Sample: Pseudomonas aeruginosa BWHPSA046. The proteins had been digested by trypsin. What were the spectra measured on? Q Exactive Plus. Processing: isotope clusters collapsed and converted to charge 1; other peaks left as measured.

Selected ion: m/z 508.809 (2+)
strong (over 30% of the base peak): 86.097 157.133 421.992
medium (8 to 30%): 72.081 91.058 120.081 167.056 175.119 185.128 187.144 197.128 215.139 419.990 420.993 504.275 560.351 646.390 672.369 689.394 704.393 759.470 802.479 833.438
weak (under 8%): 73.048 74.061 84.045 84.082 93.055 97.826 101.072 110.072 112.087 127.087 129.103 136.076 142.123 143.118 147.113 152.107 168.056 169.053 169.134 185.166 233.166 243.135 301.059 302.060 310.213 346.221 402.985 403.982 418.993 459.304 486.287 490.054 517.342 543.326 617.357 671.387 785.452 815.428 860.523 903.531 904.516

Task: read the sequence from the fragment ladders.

Precursor neutral mass is 1015.603 Da (m/z 508.809, charge state 2+).

The y ladder begins at 19.018 (water plus a proton) and is read from the C-terminus:
y1 175.119: +156.101 = R
y2 346.221: +171.102 = K(+43.01)
y3 459.304: +113.083 = L/I
y4 560.351: +101.047 = T
y5 689.394: +129.043 = E
y6 802.479: +113.085 = L/I
y7 903.531: +101.052 = T
From the final y ion to the full peptide (MH+): 113.08 = L/I

The peptide LTIETIK[+43.0058]R is the match, with a theoretical mass of 1015.603 Da. These steps cannot tell L from I.

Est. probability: 90%
Explained peaks: 74.061 (immonium T); 84.045 (immonium E-18); 86.097 (immonium L/I); 112.087 (immonium R-17); 175.119 (y1); 187.144 (a2); 197.128 (b2-18); 215.139 (b2); 243.135 (internal IE); 310.213 (b3-18); 346.221 (y2); 459.304 (y3); 543.326 (y4-17); 560.351 (y4); 672.369 (y5-17); 689.394 (y5); 785.452 (y6-17); 802.479 (y6); 903.531 (y7)